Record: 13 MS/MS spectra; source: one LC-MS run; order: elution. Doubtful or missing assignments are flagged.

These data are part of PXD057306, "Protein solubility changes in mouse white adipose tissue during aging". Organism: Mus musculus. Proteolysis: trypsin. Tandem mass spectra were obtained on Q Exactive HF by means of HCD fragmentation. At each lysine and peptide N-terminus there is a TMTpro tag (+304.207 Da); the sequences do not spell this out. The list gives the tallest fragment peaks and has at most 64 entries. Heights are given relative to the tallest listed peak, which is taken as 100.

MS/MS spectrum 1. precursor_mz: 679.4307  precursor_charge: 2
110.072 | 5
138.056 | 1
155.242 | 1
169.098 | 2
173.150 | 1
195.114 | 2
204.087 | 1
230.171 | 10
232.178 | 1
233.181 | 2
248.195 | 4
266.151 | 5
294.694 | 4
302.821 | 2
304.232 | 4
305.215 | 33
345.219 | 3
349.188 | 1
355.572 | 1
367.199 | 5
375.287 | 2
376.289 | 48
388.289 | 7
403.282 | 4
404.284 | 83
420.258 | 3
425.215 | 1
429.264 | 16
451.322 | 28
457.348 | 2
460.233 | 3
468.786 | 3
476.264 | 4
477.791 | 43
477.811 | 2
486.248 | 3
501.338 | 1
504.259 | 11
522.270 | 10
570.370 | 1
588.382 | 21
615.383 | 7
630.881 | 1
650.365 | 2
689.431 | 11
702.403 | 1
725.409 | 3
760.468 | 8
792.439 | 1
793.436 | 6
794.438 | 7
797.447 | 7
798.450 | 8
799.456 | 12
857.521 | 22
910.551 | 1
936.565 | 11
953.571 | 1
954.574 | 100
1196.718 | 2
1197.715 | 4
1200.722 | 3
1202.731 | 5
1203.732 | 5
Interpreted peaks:
451.322	y(1)
588.382	y(2)
689.431	y(3)
760.468	y(4)
857.521	y(5)
429.264	y(5)++
954.574	y(6)
477.791	y(6)++
404.284	b(1)
501.338	b(2)
570.370	y(2)-H2O
420.258	y(5)-H2O++
936.565	y(6)-H2O
468.786	y(6)-H2O++
376.289	a(1)
169.098	int(PA)
195.114	int(PP)
266.151	int(PPA)
367.199	int(PPAT)
504.259	int(PPATH)
110.072	imm H
305.215	cleaved tag
Peptide call: VPPATHK (prob. 0.99)
Elemental formula: C50[13C]14H106N12[15N]4O15; Calculated mass: 1356.8375 Da; Mass error: +6.9 ppm

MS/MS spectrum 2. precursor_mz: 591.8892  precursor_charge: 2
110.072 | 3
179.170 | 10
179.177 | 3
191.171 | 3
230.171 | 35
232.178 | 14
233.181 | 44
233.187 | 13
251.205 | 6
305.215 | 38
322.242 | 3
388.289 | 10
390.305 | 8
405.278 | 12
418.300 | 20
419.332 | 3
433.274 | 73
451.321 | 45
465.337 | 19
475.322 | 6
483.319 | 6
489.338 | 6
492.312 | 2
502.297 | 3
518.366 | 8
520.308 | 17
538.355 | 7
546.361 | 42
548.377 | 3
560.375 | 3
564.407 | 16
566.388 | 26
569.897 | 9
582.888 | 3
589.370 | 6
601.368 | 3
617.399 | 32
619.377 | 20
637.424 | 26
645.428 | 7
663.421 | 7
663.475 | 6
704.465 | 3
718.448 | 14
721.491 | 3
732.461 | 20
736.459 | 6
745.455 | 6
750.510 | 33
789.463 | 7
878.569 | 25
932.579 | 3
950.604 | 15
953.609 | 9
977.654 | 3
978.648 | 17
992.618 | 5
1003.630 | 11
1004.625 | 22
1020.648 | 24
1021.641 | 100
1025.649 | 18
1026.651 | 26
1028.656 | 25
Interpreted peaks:
538.355	y(4)
637.424	y(5)
750.510	y(6)
433.274	b(1)
546.361	b(2)
645.428	b(3)
405.278	a(1)
518.366	a(2)
582.888	parent-H2O++
110.072	imm H
Peptide call: QLVLLHR (prob. 0.75); alternatively something unlisted (prob. 0.25)

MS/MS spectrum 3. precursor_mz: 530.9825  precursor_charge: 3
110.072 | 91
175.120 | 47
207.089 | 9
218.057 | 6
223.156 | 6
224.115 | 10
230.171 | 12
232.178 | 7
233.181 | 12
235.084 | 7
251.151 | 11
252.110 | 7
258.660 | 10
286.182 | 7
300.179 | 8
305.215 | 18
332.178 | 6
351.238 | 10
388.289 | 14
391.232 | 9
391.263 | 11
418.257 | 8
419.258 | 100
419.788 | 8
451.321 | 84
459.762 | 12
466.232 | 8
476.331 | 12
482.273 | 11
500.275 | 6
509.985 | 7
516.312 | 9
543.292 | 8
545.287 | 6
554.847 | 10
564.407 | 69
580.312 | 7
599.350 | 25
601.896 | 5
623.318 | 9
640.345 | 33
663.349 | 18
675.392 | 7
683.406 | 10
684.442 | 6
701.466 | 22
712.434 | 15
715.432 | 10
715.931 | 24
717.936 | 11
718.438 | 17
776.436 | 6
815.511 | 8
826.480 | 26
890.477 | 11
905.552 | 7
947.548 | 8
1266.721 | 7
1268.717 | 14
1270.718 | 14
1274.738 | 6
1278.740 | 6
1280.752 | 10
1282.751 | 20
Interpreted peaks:
451.321	y(1)
564.407	y(2)
701.466	y(3)
351.238	y(3)++
815.511	y(4)
419.258	b(1)
516.312	b(2)
663.349	b(3)
776.436	b(4)
890.477	b(5)
684.442	y(3)-NH3
599.350	b(3)-CH4SO
712.434	b(4)-CH4SO
826.480	b(5)-CH4SO
391.263	a(1)
223.156	int(HL-CO)
224.115	int(NH-CO)
251.151	int(HL)
252.110	int(NH)
110.072	imm H
305.215	cleaved tag
Peptide call: NPM(+15.99)LNHLK (prob. 0.99)
Elemental formula: C58[13C]14H121N15[15N]4O18S; Calculated mass: 1589.9209 Da; Mass error: +3.0 ppm

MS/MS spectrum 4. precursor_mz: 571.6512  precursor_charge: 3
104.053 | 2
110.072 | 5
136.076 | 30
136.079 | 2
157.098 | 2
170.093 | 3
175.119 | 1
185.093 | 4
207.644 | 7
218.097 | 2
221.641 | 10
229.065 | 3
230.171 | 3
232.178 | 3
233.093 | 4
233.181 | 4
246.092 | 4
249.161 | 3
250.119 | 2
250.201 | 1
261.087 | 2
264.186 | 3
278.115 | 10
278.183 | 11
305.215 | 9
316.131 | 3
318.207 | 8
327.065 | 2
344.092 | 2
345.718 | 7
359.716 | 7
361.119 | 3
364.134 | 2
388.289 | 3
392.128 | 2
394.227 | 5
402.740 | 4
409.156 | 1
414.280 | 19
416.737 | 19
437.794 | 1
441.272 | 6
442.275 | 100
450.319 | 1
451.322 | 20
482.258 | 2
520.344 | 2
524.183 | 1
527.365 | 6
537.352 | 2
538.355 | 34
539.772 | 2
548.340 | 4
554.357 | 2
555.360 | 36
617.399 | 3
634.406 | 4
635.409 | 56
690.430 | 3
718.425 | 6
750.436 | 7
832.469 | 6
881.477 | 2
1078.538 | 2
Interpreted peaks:
451.322	y(1)
538.355	y(2)
635.409	y(3)
318.207	y(3)++
750.436	y(4)
881.477	y(5)
442.275	b(1)
221.641	b(1)++
555.360	b(2)
278.183	b(2)++
718.425	b(3)
359.716	b(3)++
832.469	b(4)
416.737	b(4)++
482.258	b(5)++
1078.538	b(6)
539.772	b(6)++
520.344	y(2)-H2O
617.399	y(3)-H2O
537.352	b(2)-H2O
414.280	a(1)
527.365	a(2)
690.430	a(3)
157.098	int(PS-CO)
185.093	int(PS)
218.097	int(NM-CO)
246.092	int(NM)
250.119	int(YN-CO)
278.115	int(YN)
361.119	int(NMD)
409.156	int(YNM)
524.183	int(YNMD)
104.053	imm M
110.072	imm H
136.076	imm Y
305.215	cleaved tag
Peptide call: HIYNMDPSK (prob. 0.99)
Elemental formula: C64[13C]14H123N15[15N]4O21S; Calculated mass: 1711.9213 Da; Mass error: +6.1 ppm

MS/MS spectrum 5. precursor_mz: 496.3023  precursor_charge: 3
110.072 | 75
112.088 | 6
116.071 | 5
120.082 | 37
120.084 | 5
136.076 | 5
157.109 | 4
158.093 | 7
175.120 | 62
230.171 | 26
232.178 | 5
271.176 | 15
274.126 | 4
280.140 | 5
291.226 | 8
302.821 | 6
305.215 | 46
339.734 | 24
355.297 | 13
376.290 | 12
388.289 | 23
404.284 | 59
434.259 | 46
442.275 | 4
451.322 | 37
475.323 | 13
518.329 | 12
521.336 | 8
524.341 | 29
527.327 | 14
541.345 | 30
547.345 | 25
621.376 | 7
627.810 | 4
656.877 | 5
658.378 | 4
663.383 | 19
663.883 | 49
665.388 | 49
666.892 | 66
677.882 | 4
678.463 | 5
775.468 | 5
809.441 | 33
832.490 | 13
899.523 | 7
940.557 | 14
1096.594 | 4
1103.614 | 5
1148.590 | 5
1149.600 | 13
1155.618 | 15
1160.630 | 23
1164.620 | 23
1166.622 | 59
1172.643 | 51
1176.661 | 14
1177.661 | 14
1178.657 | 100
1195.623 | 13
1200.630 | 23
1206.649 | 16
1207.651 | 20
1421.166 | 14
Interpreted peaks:
175.120	y(1)
678.463	y(3)
339.734	y(3)++
940.557	y(5)
527.327	y(6)++
434.259	b(1)
547.345	b(2)
809.441	b(4)
621.376	b(5)++
157.109	y(1)-H2O
158.093	y(1)-NH3
112.088	imm R-NH3
120.082	imm F
305.215	cleaved tag
Peptide call: EIFDKAR (prob. 0.95)
Elemental formula: C55[13C]14H113N13[15N]4O18; Calculated mass: 1485.8801 Da; Mass error: +3.4 ppm

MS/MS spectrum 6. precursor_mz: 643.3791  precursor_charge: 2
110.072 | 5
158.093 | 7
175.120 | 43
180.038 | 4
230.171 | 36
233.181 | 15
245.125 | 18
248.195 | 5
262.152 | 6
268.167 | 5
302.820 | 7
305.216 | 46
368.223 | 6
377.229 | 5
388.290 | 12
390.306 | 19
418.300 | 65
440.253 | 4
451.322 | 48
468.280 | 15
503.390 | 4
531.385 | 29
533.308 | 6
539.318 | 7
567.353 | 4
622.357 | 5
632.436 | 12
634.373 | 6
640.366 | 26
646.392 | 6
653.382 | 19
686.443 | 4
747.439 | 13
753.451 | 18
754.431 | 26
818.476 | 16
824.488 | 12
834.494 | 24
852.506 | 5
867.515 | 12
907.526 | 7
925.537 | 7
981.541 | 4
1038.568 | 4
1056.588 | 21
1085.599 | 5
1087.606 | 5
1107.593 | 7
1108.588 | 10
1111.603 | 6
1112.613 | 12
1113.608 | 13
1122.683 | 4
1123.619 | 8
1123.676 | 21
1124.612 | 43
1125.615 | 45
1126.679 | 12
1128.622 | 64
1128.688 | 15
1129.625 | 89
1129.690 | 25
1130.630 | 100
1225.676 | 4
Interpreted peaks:
175.120	y(1)
262.152	y(2)
533.308	y(5)
646.392	y(6)
747.439	y(7)
818.476	y(8)
468.280	b(1)
539.318	b(2)
640.366	b(3)
753.451	b(4)
824.488	b(5)
925.537	b(6)
158.093	y(1)-NH3
245.125	y(2)-NH3
622.357	b(3)-H2O
907.526	b(6)-H2O
634.373	parent-H2O++
305.216	cleaved tag
Peptide call: YATLATVSR (prob. 0.99)
Elemental formula: C51[13C]7H97N13[15N]2O17; Calculated mass: 1284.7362 Da; Mass error: +5.8 ppm

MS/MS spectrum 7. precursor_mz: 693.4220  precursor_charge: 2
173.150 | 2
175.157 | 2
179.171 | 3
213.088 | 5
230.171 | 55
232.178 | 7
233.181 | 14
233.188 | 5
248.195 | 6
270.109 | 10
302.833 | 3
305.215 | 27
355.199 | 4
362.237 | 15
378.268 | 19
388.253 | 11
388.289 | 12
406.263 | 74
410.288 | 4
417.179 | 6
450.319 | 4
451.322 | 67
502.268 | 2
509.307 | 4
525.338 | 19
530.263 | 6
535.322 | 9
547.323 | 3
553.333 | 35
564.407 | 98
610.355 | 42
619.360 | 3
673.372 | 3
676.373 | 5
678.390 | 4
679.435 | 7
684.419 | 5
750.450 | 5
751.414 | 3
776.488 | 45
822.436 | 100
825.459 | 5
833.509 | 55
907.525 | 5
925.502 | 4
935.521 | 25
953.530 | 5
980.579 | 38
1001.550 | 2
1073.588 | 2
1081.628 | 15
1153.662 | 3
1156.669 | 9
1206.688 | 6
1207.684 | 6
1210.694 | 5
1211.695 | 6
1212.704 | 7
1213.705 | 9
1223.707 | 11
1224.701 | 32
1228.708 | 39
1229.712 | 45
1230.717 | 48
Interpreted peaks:
451.322	y(1)
564.407	y(2)
679.435	y(3)
776.488	y(4)
833.509	y(5)
980.579	y(6)
406.263	b(1)
553.333	b(2)
610.355	b(3)
822.436	b(5)
935.521	b(6)
535.322	b(2)-H2O
378.268	a(1)
525.338	a(2)
907.525	a(6)
684.419	parent-H2O++
213.088	int(PD)
270.109	int(GPD)
417.179	int(FGPD)
305.215	cleaved tag
Peptide call: TFGPDLK (prob. 0.99)
Elemental formula: C52[13C]14H106N10[15N]4O17; Calculated mass: 1384.8211 Da; Mass error: +6.0 ppm

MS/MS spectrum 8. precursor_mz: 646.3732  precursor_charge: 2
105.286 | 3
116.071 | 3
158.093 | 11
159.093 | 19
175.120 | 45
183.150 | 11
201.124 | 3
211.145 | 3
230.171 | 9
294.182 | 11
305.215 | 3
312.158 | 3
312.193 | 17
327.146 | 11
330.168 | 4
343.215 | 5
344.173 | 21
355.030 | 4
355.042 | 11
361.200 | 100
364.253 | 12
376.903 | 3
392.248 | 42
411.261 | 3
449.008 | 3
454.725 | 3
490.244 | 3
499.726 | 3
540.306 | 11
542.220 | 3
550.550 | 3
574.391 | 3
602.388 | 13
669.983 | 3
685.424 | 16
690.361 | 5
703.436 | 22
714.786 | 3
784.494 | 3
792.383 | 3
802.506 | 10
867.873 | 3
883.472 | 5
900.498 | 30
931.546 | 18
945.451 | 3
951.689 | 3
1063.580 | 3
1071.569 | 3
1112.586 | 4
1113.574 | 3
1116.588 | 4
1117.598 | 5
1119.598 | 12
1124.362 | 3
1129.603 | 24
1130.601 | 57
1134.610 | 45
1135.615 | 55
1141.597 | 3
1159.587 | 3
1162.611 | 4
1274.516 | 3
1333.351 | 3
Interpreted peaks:
175.120	y(1)
361.200	y(2)
490.244	y(3)
690.361	y(5)
900.498	y(7)
392.248	b(1)
602.388	b(3)
703.436	b(4)
802.506	b(5)
931.546	b(6)
158.093	y(1)-NH3
344.173	y(2)-NH3
883.472	y(7)-NH3
685.424	b(4)-H2O
784.494	b(5)-H2O
364.253	a(1)
574.391	a(3)
183.150	int(PI-CO)
201.124	int(TV)
211.145	int(PI)
294.182	int(PIT-H2O)
312.158	int(TVE-H2O)
312.193	int(PIT)
330.168	int(TVE)
411.261	int(PITV)
540.306	int(PITVE)
159.093	imm W
305.215	cleaved tag
Peptide call: SPITVEWR (prob. 0.99)
Elemental formula: C53[13C]7H95N13[15N]2O16; Calculated mass: 1290.7257 Da; Mass error: +4.8 ppm

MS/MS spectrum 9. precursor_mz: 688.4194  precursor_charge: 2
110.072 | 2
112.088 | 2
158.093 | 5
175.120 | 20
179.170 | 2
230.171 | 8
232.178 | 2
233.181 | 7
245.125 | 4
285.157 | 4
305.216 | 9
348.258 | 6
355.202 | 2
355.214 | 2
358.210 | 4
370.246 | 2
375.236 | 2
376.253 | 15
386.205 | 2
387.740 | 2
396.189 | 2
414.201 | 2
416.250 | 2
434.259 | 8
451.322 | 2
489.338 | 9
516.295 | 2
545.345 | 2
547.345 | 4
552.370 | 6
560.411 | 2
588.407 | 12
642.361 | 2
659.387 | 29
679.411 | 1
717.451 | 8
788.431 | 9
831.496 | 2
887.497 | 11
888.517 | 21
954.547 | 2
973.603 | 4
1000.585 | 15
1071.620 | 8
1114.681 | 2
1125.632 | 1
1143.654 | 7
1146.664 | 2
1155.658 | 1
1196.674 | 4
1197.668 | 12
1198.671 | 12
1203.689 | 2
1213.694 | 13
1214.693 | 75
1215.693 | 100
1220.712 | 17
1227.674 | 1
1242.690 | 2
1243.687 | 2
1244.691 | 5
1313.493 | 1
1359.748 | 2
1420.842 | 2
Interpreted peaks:
175.120	y(1)
375.236	y(3)
545.345	y(5)
659.387	y(7)
788.431	y(8)
887.497	y(9)
1000.585	y(10)
376.253	b(1)
489.338	b(2)
588.407	b(3)
717.451	b(4)
831.496	b(6)
888.517	b(7)
1114.681	b(9)
158.093	y(1)-NH3
245.125	y(2)-NH3
358.210	y(3)-NH3
642.361	y(7)-NH3
386.205	y(8)-NH3++
348.258	a(1)
560.411	a(3)
679.411	parent-H2O++
285.157	int(GGGI)
112.088	imm R-NH3
305.216	cleaved tag
Peptide call: ALVEGGGILSR (prob. 0.99)
Elemental formula: C54[13C]7H107N15[15N]2O18; Calculated mass: 1374.8156 Da; Mass error: +6.3 ppm

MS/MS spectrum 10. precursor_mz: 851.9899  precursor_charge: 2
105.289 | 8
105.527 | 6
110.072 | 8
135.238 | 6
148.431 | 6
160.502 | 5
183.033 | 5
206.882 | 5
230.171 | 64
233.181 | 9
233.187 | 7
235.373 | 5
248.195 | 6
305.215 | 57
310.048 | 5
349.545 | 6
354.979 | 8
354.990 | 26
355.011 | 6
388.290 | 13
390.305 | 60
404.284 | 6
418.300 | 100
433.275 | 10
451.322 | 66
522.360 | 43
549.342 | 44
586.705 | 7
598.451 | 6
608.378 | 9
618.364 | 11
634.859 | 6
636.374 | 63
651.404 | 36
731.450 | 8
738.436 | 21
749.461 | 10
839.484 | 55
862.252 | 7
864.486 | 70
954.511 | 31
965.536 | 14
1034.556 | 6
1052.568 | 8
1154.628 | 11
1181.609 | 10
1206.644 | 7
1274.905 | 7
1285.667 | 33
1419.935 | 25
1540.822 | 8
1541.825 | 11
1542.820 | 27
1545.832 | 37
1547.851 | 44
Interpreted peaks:
451.322	y(1)
522.360	y(2)
651.404	y(3)
738.436	y(4)
839.484	y(5)
954.511	y(6)
1154.628	y(8)
1285.667	y(9)
418.300	b(1)
549.342	b(2)
636.374	b(3)
749.461	b(4)
864.486	b(5)
965.536	b(6)
1052.568	b(7)
1181.609	b(8)
618.364	b(3)-H2O
731.450	b(4)-H2O
1034.556	b(7)-H2O
390.305	a(1)
608.378	a(3)
305.215	cleaved tag
Peptide call: IMSIDTSEAK (prob. 0.99)
Elemental formula: C61[13C]14H129N13[15N]4O24S; Calculated mass: 1701.9468 Da; Mass error: +10.8 ppm

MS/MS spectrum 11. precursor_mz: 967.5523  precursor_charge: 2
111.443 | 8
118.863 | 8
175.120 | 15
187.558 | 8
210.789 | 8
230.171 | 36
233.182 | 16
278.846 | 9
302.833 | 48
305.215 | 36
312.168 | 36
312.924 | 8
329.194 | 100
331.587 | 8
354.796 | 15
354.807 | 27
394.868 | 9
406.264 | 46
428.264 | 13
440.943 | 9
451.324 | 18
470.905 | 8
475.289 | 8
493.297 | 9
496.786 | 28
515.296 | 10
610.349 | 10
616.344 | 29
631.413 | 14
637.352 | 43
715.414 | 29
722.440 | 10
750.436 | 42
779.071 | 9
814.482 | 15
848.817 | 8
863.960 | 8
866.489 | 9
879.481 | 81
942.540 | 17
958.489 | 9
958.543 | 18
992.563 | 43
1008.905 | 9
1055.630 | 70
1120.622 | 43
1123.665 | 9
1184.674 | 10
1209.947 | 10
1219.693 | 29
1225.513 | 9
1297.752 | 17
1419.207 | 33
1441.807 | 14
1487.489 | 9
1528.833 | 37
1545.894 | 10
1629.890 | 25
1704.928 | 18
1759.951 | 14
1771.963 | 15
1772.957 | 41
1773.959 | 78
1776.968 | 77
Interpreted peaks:
175.120	y(1)
329.194	y(3)
428.264	y(4)
515.296	y(5)
616.344	y(6)
715.414	y(7)
814.482	y(8)
942.540	y(9)
1055.630	y(10)
1184.674	y(11)
1297.752	y(12)
1441.807	y(14)
1528.833	y(15)
406.264	b(1)
493.297	b(2)
637.352	b(4)
750.436	b(5)
879.481	b(6)
992.563	b(7)
1120.622	b(8)
1219.693	b(9)
312.168	y(3)-NH3
475.289	b(2)-H2O
722.440	a(5)
958.543	parent-H2O++
305.215	cleaved tag
Peptide call: TSSGLELQVVTSVPGR (prob. 0.99)
Elemental formula: C77[13C]7H145N21[15N]2O28; Calculated mass: 1933.0805 Da; Mass error: +4.9 ppm

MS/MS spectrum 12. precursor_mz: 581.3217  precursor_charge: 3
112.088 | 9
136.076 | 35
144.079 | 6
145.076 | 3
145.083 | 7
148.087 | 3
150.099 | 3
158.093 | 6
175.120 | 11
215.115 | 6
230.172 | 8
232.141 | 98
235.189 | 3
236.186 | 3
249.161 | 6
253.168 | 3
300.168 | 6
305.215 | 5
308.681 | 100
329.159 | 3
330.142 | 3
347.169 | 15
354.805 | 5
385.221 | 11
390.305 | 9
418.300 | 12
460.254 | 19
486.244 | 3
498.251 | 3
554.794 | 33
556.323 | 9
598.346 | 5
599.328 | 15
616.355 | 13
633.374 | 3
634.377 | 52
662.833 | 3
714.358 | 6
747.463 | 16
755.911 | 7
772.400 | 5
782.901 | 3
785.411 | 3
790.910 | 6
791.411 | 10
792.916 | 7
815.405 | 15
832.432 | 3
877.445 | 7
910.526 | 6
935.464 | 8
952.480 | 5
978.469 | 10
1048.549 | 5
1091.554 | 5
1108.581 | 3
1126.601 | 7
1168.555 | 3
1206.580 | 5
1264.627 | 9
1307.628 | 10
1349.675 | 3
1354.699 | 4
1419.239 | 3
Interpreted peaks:
175.120	y(1)
232.141	y(2)
347.169	y(3)
616.355	y(5)
308.681	y(5)++
832.432	y(7)
498.251	y(8)++
1108.581	y(9)
554.794	y(9)++
662.833	y(11)++
418.300	b(1)
634.377	b(3)
747.463	b(4)
910.526	b(5)
1126.601	b(7)
755.911	b(10)++
158.093	y(1)-NH3
215.115	y(2)-NH3
329.159	y(3)-H2O
330.142	y(3)-NH3
486.244	y(4)-NH3
598.346	y(5)-H2O
599.328	y(5)-NH3
300.168	y(5)-NH3++
714.358	y(6)-NH3
815.405	y(7)-NH3
978.469	y(8)-NH3
1091.554	y(9)-NH3
1206.580	y(10)-NH3
1307.628	y(11)-NH3
390.305	a(1)
385.221	int(DLR)
112.088	imm R-NH3
136.076	imm Y
305.215	cleaved tag
Peptide call: ITDLYTDLRDGR (prob. 0.99)
Elemental formula: C69[13C]7H125N19[15N]2O25; Calculated mass: 1740.9331 Da; Mass error: +5.8 ppm

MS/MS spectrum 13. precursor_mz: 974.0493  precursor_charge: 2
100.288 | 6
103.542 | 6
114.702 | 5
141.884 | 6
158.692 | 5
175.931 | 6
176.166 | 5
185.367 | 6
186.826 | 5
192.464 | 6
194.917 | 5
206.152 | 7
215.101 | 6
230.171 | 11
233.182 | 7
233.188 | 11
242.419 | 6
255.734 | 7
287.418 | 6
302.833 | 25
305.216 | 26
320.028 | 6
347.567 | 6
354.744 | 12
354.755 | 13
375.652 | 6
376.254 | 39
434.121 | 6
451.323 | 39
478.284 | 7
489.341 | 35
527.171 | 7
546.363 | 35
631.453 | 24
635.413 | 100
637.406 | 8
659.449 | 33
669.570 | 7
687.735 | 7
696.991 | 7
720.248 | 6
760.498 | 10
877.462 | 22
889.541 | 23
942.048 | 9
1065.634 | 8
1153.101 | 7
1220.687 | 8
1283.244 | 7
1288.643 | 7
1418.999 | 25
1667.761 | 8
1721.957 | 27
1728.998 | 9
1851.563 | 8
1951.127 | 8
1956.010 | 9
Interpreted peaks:
451.323	y(1)
635.413	y(3)
1288.643	y(8)
376.254	b(1)
489.341	b(2)
546.363	b(3)
659.449	b(4)
760.498	b(5)
889.541	b(6)
631.453	a(4)
942.048	parent-CH4SO++
305.216	cleaved tag
Peptide call: ALGITEM(+15.99)FEPSK (prob. 0.99)
Elemental formula: C75[13C]14H145N15[15N]4O26S; Calculated mass: 1946.0680 Da; Mass error: +8.2 ppm